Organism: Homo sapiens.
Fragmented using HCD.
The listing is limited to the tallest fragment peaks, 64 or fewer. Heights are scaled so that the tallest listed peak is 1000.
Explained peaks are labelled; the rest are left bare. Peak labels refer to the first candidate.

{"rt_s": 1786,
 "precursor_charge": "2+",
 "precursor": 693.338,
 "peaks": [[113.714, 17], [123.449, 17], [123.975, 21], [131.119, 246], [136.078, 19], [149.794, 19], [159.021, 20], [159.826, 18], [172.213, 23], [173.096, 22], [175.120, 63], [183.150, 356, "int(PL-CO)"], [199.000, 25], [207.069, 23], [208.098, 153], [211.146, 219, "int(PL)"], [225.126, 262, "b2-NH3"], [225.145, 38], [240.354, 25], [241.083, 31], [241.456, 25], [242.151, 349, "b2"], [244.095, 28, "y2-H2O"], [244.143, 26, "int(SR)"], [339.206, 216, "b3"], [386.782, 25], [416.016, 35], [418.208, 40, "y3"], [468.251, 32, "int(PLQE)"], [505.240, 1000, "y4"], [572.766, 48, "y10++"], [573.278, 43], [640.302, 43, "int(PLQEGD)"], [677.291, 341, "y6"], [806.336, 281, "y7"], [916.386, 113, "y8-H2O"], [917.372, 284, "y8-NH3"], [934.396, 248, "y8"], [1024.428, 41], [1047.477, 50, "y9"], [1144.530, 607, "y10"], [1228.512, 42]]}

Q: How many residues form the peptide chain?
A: 12 residues long.

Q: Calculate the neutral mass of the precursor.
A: First m/z − 1.00728, then × 2: 1384.661 Da.

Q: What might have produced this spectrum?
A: LQPLQEGDSRQD, 99%

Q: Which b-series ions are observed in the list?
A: b2 and b3.

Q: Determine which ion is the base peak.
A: The ion observed at m/z 505.240 is y4. It represents the last 4 residues (SRQD), charge 1+.

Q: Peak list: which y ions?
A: y3, y4, y6, y7, y8, y9 and y10.

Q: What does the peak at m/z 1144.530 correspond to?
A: m/z 1144.530 is identified as y10, representing the last 10 residues (PLQEGDSRQD), charge 1+.